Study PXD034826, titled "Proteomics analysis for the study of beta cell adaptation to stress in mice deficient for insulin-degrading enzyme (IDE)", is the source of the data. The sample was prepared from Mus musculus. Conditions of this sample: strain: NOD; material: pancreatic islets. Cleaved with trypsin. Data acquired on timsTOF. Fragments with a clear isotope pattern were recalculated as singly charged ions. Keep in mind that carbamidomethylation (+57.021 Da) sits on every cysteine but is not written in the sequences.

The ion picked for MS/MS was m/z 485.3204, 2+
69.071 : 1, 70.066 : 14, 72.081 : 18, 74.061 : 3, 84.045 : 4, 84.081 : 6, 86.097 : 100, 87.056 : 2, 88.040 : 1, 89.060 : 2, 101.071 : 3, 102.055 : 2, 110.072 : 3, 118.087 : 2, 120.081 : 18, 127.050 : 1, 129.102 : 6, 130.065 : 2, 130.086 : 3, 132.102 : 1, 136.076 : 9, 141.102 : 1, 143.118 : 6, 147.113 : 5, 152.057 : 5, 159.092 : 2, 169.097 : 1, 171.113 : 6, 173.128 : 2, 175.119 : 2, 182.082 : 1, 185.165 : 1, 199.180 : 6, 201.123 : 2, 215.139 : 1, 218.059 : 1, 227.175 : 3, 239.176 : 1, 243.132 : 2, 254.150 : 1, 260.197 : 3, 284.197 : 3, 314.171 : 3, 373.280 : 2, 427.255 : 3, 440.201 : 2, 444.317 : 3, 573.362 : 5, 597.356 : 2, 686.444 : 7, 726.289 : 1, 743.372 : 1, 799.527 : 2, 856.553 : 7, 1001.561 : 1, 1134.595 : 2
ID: LGLLEALLK 99%
PTMs: none; Monoisotopic mass: 968.6270 Da; Precursor error: -0.8 ppm; Explained intensity: 64%; Bond coverage: 8 of 8; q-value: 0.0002; Organism: Mus musculus; Precursor neutral mass: 968.626 Da; Order taken from the database: none
Annotated peaks: immonium E-H2O = 84.045, immonium K-NH3 = 84.081, immonium L/I = 86.097, immonium E = 102.055, y1-H2O = 129.102, y1-NH3 = 130.086, a2 = 143.118, y1 = 147.113, b2 = 171.113, internal-LL-CO = 199.180, internal-LE-CO = 215.139, internal-LL = 227.175, internal-LE = 243.132, y2 = 260.197, b3 = 284.197, internal-LEA = 314.171, y3 = 373.280, internal-LLEA = 427.255, y4 = 444.317, y5 = 573.362, b6 = 597.356, y6 = 686.444, y7 = 799.527, y8 = 856.553